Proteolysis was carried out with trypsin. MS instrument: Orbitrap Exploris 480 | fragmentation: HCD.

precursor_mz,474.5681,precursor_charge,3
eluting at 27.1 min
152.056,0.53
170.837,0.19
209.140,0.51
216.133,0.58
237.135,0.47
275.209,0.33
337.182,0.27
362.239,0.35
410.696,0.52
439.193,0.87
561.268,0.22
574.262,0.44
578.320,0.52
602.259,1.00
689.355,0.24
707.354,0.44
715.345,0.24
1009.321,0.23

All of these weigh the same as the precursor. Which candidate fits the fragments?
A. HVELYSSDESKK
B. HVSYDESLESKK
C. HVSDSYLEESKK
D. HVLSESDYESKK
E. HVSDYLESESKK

Choice E, HVSDYLESESKK.

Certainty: very high, 99%
What each peak is: a2 (209.140), SK internal (216.133), b2 (237.135), y2 (275.209), y3 (362.239), b4 (439.193), a5 (574.262), y5 (578.320), b5 (602.259), y6-H2O (689.355), y6 (707.354), b6 (715.345)